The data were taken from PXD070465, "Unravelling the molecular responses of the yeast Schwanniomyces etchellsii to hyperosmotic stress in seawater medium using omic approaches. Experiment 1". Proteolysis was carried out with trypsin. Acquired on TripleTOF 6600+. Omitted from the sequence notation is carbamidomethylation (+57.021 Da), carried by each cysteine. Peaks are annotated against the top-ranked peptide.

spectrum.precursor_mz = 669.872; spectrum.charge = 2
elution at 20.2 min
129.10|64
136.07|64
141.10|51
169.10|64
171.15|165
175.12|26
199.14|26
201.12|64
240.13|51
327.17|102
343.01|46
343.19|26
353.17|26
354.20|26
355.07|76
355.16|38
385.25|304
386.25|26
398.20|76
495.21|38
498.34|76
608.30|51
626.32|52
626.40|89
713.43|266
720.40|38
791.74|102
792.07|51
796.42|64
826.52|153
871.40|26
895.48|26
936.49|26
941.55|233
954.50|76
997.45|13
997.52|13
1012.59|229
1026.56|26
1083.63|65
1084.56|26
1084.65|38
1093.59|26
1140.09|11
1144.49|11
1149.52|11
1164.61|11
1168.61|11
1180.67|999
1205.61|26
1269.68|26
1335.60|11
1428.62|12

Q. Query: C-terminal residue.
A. Arginine, symbol R.

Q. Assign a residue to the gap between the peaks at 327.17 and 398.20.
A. They sit 71.03 apart, and that matches alanine (A) (residue mass 71.04).

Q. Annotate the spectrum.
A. y1 (175.12), y3 (385.25), y4 (498.34), y5 (626.40), y6 (713.43), y7 (826.52), y8 (941.55), y9 (1012.59), y10 (1083.63), y11 (1180.67), b4 (327.17), b5 (398.20), b7 (626.32), b10 (954.50), b12 (1164.61), b6-H2O (495.21), b7-H2O (608.30), b10-H2O (936.49), int. IS (201.12), int. APA (240.13)

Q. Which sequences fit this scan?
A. SAPAADISQIPIR
P(correct): 99%
Not ruled out: none

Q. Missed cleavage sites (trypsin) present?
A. None.

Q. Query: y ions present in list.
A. y1, y3, y4, y5, y6, y7, y8, y9, y10 and y11.

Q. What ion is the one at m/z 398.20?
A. The peak at m/z 398.20 comes from b5, that is, the first 5 residues (SAPAA), charge 1+.